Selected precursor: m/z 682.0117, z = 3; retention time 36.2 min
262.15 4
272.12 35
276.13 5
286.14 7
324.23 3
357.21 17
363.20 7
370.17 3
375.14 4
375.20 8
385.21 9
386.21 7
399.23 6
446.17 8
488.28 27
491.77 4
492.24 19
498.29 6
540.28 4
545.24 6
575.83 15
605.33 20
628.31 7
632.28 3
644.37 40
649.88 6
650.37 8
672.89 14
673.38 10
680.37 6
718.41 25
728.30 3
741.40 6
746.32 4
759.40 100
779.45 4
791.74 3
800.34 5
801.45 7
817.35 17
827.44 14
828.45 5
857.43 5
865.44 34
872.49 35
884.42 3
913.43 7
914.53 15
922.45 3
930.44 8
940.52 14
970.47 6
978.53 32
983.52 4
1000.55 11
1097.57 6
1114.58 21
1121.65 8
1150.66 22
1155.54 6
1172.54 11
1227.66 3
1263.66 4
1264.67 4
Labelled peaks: 272.12 = DGV internal; 286.14 = GEV internal; 375.20 = y3; 385.21 = IDGV internal; 386.21 = SNAL internal; 399.23 = GVLE internal; 446.17 = b5; 488.28 = y4; 491.77 = y9-H2O++; 545.24 = b6; 605.33 = y11-H2O++; 632.28 = b7; 644.37 = y6; 728.30 = b8-H2O; 741.40 = y7-H2O; 746.32 = b8; 759.40 = y7; 800.34 = b9-NH3; 817.35 = b9; 872.49 = y8; 913.43 = b10-NH3; 930.44 = b10; 983.52 = y9-NH3; 1000.55 = y9; 1097.57 = y10-NH3; 1114.58 = y10; 1172.54 = b12; 1227.66 = y11
Top hit: AMGGEVSNALNQIDGVLEAR [99%]
PTMs: none
Monoisotopic mass: 2043.0055 Da
Precursor mass error: +3.8 ppm
Intensity explained: 55%
Order not shown by the fragments: A1-E5, G15-V16, E18-R20

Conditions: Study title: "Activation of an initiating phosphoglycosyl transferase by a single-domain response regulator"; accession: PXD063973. Taxonomy: Myxococcus xanthus DK 1622. Protease for the digest: trypsin. Fragmentation: HCD; instrument: Orbitrap Exploris 480.